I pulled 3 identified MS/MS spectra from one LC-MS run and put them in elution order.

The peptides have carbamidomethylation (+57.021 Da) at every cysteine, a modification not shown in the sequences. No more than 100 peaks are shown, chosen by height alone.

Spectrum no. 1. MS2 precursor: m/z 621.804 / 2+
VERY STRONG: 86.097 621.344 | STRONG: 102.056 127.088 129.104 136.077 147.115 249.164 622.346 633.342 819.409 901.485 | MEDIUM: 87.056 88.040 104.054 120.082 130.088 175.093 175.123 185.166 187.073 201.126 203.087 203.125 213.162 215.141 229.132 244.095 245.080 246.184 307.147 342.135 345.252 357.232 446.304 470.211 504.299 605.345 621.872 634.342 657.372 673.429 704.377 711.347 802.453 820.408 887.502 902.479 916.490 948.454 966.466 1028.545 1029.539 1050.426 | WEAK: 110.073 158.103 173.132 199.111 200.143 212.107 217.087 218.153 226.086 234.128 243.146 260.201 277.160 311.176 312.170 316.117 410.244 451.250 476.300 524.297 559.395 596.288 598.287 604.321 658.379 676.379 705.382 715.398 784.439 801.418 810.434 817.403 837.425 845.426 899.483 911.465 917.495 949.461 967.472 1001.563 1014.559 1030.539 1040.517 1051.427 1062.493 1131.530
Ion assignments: 147.115 y1, 307.147 y2, 470.211 y3, 711.347 y5, 810.434 y6, 911.465 y7, 1040.517 y8, 203.087 b2, 129.104 y1-H2O, 130.088 y1-NH3, 175.093 a2, 86.097 imm L/I, 102.056 imm E, 104.054 imm M, 136.077 imm Y
Top hit: AMETVLQYCK
Confidence: 85%
Formula: C53H87N13O17S2
Taxon: Homo sapiens

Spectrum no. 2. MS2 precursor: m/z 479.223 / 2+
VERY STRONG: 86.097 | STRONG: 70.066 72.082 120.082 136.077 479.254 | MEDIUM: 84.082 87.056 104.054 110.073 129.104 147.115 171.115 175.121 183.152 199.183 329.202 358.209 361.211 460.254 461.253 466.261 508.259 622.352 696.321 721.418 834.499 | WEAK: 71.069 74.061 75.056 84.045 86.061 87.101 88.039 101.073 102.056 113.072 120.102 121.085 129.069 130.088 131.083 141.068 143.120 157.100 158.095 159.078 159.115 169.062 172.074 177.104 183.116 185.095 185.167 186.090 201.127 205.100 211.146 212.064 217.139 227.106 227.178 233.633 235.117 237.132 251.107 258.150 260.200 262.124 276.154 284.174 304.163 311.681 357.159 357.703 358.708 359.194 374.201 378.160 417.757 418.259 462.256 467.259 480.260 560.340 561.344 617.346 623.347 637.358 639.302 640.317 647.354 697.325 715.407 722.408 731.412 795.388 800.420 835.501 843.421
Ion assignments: 175.121 y1, 304.163 y2, 508.259 y4, 639.302 y5, 696.321 y6, 262.124 b3, 158.095 y1-NH3, 87.056 a2, 84.045 imm E-H2O, 102.056 imm E, 104.054 imm M, 120.082 imm F, 121.085 imm F 13C, 697.325 y6 13C
Top hit: GGFGMGFER
Confidence: 85%
Formula: C42H60N12O12S
Taxon: Homo sapiens

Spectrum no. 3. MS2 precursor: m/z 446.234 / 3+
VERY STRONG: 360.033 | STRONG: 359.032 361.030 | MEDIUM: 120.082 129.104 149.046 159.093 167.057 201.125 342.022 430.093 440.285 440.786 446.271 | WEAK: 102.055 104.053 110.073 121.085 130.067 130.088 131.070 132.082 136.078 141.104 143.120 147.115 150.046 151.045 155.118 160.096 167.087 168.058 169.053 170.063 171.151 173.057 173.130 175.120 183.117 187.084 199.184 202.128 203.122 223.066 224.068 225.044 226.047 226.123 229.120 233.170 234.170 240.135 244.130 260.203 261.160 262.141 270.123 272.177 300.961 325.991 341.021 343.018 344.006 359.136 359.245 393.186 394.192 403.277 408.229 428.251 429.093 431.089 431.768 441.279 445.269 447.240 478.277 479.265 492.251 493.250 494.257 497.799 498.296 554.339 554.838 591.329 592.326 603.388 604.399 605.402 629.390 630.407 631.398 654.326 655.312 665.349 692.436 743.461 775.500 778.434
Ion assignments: 147.115 y1, 261.160 y2, 408.229 y3, 479.265 y4, 240.135 y4²⁺, 665.349 y5, 778.434 y6, 129.104 y1-H2O, 130.088 y1-NH3, 244.130 y2-NH3, 654.326 b5-H2O, 655.312 b5-NH3, 102.055 a1, 120.082 imm F, 159.093 imm W, 121.085 imm F 13C, 160.096 imm W 13C
Top hit: EWDKIWAFNK
Confidence: 90%
Formula: C65H89N15O16
Taxon: Homo sapiens

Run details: Source species: Homo sapiens. Recorded for this sample: strain: HK-2; material: cells. Cleaved with trypsin. Fragmentation: HCD; instrument: Q Exactive.